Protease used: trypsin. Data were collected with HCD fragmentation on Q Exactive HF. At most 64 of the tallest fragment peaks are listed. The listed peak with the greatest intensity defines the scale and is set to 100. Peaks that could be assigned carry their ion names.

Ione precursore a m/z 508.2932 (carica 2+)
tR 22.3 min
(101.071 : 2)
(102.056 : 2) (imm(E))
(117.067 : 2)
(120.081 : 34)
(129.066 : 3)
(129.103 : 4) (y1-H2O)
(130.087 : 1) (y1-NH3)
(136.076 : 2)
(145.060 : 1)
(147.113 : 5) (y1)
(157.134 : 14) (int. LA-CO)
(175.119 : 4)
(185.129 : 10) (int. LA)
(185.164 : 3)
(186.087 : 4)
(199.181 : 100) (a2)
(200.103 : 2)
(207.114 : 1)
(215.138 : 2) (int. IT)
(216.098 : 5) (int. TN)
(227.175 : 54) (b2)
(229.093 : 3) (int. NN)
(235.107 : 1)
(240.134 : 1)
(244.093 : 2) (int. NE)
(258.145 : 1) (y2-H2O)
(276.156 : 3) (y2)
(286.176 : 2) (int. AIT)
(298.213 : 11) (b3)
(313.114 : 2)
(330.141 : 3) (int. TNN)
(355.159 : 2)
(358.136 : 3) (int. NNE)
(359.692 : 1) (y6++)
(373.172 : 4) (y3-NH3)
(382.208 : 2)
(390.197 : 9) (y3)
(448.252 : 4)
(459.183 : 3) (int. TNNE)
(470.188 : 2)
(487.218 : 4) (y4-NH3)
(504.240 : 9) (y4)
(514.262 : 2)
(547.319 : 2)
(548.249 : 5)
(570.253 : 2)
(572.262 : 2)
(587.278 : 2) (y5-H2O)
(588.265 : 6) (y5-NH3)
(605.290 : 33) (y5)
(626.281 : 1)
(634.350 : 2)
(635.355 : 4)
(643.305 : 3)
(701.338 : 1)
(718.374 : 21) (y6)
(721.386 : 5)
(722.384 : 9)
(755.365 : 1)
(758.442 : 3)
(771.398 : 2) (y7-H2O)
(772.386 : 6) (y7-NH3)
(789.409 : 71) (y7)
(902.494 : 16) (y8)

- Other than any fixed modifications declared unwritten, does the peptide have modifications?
  No reportable modification.

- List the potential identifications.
  ILAITNNEK 99%